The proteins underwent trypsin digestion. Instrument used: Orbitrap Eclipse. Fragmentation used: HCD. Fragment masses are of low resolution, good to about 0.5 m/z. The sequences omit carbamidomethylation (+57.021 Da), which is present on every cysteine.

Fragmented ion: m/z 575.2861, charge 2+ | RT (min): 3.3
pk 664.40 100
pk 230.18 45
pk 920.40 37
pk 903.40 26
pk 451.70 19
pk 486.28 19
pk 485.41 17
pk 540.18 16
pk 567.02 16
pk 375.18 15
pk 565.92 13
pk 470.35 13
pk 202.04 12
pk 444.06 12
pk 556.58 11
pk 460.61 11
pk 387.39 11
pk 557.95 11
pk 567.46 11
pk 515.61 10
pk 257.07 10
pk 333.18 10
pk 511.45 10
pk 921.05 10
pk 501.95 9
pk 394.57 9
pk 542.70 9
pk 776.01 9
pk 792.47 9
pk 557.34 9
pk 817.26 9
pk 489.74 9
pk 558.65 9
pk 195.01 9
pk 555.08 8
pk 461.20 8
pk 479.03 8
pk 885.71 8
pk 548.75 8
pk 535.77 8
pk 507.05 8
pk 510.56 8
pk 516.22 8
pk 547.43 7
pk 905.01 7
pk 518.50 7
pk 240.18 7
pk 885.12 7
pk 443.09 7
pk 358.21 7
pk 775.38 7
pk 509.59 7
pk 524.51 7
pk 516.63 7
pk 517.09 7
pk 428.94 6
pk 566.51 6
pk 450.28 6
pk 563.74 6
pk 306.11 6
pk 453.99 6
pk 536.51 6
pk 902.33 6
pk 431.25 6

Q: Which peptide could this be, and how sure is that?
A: TQQQPPHGEK
Posterior probability: 0.99

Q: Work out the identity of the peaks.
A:
333.18 y3
470.35 y4
567.46 y5
664.40 y6
792.47 y7
920.40 y8
230.18 b2
358.21 b3
486.28 b4
817.26 b7
775.38 y7-NH3
903.40 y8-NH3
202.04 a2

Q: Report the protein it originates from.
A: Valine--tRNA ligase (Vars1, Q9Z1Q9), residues 253 to 262.

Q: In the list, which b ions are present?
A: b2, b3, b4 and b7.